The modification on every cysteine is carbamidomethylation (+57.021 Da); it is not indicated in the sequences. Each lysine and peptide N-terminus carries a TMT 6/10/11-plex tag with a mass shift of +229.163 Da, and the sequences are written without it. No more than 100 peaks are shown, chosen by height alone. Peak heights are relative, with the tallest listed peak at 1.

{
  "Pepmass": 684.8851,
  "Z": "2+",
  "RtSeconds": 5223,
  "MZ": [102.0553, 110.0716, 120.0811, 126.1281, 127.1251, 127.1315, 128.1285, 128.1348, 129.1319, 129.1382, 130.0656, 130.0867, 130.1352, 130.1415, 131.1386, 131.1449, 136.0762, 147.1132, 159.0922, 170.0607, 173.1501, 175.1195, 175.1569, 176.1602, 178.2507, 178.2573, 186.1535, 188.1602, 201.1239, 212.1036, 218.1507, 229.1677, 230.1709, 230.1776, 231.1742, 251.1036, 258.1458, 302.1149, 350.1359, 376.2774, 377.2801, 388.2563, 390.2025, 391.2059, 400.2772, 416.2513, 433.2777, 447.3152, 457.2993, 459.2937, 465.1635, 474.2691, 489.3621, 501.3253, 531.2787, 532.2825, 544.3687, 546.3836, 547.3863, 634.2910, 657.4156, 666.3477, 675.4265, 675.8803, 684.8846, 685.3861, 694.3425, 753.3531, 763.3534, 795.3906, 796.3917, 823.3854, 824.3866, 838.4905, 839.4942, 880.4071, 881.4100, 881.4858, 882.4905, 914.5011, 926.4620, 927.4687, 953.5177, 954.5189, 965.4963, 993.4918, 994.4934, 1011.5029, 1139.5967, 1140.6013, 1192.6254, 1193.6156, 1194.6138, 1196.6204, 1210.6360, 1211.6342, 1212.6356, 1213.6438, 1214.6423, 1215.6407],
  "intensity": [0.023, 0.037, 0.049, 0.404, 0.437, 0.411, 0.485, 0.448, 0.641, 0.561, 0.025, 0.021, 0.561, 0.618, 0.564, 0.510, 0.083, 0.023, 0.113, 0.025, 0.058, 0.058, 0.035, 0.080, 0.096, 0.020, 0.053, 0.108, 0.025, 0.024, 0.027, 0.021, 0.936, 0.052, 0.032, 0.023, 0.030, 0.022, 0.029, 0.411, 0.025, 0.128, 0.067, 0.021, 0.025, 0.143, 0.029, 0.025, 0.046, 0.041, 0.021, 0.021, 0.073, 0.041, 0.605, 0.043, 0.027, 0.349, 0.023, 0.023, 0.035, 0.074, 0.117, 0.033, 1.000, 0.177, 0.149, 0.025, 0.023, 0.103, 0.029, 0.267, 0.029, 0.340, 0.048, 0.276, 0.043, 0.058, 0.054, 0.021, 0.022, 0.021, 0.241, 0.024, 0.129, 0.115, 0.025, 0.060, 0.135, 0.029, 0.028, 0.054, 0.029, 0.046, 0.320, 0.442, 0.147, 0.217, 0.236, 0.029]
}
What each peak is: E immonium 102.06 | reporter ion 126.13 | reporter ion 127.13 | reporter ion 127.13 | reporter ion 128.13 | reporter ion 128.13 | reporter ion 129.13 | reporter ion 129.14 | reporter ion 130.14 | reporter ion 130.14 | reporter ion 131.14 | reporter ion 131.14 | Y immonium 136.08 | W immonium 159.09 | intact tag 230.17 | intact tag iso1 231.17 | internal-YEG 350.14 | y1 376.28 | y1 iso1 377.28 | a1 388.26 | b1 416.25 | internal-DYEG 465.16 | y2 489.36 | b2 531.28 | b2 iso1 532.28 | y3 546.38 | y3 iso1 547.39 | y4-H2O 657.42 | a3 666.35 | y4 675.43 | precursor-H2O++ 675.88 | precursor++ 684.88 | precursor++ iso1 685.39 | b3 694.34 | a4 795.39 | a4 iso1 796.39 | b4 823.39 | b4 iso1 824.39 | y5 838.49 | y5 iso1 839.49 | b5 880.41 | b5 iso1 881.41 | y6 953.52 | y6 iso1 954.52 | a6 965.50 | b6 993.49 | b6 iso1 994.49
Shortlist:
1) WDYEGIK [high, 99%]
Modified residues: only the fixed ones
Formula: C59[13C]8H99N11[15N]2O17
Error: +4.8 ppm
Matched intensity: 78%
Bond coverage: 6 of 6
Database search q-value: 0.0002
Source protein: Prokaryotic membrane lipoprotein lipid attachment site profile (Dhaf_2543, B8FUF6)
Precursor neutral mass: 1367.756 Da

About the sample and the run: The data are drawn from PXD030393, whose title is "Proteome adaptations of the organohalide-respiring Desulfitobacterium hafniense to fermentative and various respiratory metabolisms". Sample: Desulfitobacterium hafniense DCB-2. The sample: strain: DCB-2; material: cells; extract: OFF-Gel peptide fraction; fraction: 02. Protease: trypsin. Fragmentation by HCD; spectra measured on Orbitrap Fusion Lumos.